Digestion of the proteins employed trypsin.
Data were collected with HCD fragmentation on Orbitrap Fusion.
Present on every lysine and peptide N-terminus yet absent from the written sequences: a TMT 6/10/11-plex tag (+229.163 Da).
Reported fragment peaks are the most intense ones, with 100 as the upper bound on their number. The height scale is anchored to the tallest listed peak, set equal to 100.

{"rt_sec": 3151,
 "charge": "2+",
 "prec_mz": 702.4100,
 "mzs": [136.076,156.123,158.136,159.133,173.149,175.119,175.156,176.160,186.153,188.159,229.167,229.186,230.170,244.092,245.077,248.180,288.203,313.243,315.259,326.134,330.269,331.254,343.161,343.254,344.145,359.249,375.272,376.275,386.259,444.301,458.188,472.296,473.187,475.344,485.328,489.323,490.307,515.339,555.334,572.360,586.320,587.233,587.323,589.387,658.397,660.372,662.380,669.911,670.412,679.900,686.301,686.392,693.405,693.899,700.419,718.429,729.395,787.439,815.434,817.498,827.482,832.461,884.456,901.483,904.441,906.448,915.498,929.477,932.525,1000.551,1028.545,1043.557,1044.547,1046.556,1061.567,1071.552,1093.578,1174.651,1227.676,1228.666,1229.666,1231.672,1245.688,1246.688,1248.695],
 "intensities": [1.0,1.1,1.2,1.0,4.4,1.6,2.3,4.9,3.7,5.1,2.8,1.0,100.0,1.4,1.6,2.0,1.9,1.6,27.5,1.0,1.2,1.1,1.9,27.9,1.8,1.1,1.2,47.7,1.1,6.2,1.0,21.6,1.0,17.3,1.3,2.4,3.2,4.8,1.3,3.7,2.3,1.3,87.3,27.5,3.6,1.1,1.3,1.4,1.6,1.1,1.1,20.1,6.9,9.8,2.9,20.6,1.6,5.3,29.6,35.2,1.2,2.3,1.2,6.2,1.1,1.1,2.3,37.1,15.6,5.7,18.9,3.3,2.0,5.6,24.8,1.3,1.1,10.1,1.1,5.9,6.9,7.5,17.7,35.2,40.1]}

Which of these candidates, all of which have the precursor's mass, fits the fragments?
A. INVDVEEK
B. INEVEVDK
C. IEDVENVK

Result: C, IEDVENVK. Compare the matched b and y ions: 4 for A, 4 for B and 14 for C.

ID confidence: 99%
Marked peaks:
ion	m/z
y1	376.275
y2	475.344
y3	589.387
y4	718.429
y5	817.498
y6	932.525
y7	1061.567
b1	343.254
b2	472.296
b3	587.323
b4	686.392
b5	815.434
b6	929.477
b7	1028.545
y1-NH3	359.249
y3-NH3	572.360
y4-H2O	700.419
y6-NH3	915.498
y7-H2O	1043.557
y7-NH3	1044.547
a1	315.259
a2	444.301
a4	658.397
a5	787.439
a6	901.483
a7	1000.551
parent-H2O^2	693.405
parent-NH3^2	693.899
EN internal	244.092
ED internal	245.077
EDV-H2O internal	326.134
VEN internal	343.161
EDV internal	344.145
DVEN internal	458.188
EDVE internal	473.187
cleaved tag	230.170